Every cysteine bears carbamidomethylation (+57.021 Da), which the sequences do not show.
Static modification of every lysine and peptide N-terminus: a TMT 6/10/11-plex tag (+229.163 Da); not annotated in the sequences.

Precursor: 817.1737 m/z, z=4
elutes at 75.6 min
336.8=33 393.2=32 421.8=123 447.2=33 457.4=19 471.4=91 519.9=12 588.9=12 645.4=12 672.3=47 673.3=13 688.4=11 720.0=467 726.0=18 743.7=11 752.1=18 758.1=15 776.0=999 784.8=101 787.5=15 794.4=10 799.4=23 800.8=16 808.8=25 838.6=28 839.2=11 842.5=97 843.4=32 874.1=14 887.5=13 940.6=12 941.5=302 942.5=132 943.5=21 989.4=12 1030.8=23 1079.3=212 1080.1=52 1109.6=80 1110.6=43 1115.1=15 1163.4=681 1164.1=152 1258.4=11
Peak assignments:
  776.0 y23^3
  1163.4 y23^2
  720.0 y21^3
  941.5 b7
  1079.3 y21^2
  942.5 b7 13C
  421.8 b6^2
  842.5 b6
  471.4 b7^2
  1109.6 b9
  672.3 b4
  447.2 b2
  336.8 b4^2
  393.2 b5^2
  843.4 b6 13C
  838.6 y16^2
  808.8 y24^3
  1030.8 y20^2
  673.3 b4 13C
Possible identities:
1) GCPQLGVPAPPSEAPQPPEAHLPHSAAPAR (prob. 0.90)
Formula: C141[13C]4H226N41[15N]O42S
Calculated monoisotopic mass: 3264.6665 Da
Intensity explained: 84%
Bonds covered: 8 of 29
Protein match: DNA-directed RNA polymerase, mitochondrial (POLRMT, O00411)
Organism: Homo sapiens
Precursor neutral mass: 3264.666 Da

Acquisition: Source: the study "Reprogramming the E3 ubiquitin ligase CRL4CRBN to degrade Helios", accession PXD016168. In terms of species, the sample is from Homo sapiens. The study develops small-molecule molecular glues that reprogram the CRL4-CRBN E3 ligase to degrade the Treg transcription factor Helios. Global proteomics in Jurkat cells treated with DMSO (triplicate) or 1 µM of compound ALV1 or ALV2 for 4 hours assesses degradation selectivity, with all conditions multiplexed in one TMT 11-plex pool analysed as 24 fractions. Conditions of this sample: run type: fraction series; strain: Jurkat; material: cells; health: T-cell acute lymphoblastic leukemia cell line; time: 4 hours; tmt channels: vehicle (DMSO) x3, ALV1 1 µM, ALV2 1 µM; fraction: 6. Digest: trypsin. Fragmentation: CID; instrument: Orbitrap Fusion Lumos. The fragment scans are low resolution (about ±0.5 m/z).